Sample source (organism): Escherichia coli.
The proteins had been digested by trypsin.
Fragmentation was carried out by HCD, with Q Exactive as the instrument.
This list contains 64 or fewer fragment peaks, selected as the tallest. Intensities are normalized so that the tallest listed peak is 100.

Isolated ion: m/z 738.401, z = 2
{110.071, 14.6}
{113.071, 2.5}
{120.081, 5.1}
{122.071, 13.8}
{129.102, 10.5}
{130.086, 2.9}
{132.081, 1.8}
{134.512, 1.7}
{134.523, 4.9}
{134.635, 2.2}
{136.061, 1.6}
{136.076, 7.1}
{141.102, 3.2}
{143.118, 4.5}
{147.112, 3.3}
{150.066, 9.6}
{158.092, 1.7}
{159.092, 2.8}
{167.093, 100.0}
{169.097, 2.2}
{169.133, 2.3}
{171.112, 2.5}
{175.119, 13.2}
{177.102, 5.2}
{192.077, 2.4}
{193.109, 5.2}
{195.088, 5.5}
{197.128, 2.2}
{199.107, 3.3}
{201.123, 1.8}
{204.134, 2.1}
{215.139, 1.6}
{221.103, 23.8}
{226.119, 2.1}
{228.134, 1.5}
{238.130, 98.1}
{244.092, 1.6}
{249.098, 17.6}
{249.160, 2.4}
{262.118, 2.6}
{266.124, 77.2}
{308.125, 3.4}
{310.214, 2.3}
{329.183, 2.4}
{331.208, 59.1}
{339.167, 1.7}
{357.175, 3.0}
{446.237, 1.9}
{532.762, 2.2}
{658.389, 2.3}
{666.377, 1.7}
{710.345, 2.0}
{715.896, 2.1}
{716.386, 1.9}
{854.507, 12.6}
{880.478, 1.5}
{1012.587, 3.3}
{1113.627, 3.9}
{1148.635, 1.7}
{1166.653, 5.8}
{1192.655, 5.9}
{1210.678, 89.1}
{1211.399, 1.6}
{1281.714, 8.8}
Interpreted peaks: 175.119 is y1+ | 331.208 is y3+ | 446.237 is y4+ | 658.389 is y6+ | 854.507 is y8+ | 1012.587 is y10+ | 1113.627 is y11+ | 1210.678 is y12+ | 1281.714 is y13+ | 195.088 is b1+ | 266.124 is b2+ | 158.092 is y1-NH3+ | 1192.655 is y12-H2O+ | 167.093 is a1+ | 238.130 is a2+ | 141.102 is internal AP-CO | 169.097 is internal AP | 169.133 is internal PV-CO | 171.112 is internal PT-CO | 197.128 is internal PV | 199.107 is internal PT | 310.214 is internal PVL | 357.175 is internal PTGT | 110.071 is Imm-H
First choice: (+57.02)-HAPTGTPVLVDGVR
Certainty: weak
Next best: H(+57.02)APTGTPVLVDGVR [very weak]
The fragments leave the site open.
Protein: Alanine racemase, catabolic (dadX, Q8X4I9)
Residues: 279-292
Species: Escherichia coli